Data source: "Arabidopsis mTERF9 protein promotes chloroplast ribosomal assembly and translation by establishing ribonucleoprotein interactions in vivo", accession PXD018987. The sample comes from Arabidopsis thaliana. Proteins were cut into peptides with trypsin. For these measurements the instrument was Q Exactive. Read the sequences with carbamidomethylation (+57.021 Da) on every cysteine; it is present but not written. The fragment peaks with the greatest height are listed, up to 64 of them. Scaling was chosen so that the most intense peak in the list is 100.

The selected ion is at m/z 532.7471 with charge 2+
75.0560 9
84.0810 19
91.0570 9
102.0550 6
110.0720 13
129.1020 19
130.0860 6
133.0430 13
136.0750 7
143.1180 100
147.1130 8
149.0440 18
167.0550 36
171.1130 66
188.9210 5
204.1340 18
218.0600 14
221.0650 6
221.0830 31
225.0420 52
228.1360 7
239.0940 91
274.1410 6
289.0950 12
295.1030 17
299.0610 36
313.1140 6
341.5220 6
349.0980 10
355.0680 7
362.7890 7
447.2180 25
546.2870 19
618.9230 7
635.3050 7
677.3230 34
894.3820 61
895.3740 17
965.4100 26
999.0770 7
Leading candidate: VAGCMVNEGK (0.99)
Formula: C42H73N13O15S2 | Calculated monoisotopic mass: 1063.4791 Da | Error: +0.6 ppm | Intensity explained: 54% | Cleavages seen: 8 of 9 | Neutral mass: 1063.480 Da
Peaks accounted for: 84.0810 immonium K-17, 102.0550 immonium E, 129.1020 y1-18, 130.0860 y1-17, 133.0430 immonium C(cam), 143.1180 a2, 147.1130 y1, 171.1130 b2, 204.1340 y2, 218.0600 int. GC, 228.1360 b3, 289.0950 int. AGC, 349.0980 int. GCM, 447.2180 y4, 546.2870 y5, 677.3230 y6, 894.3820 y8, 965.4100 y9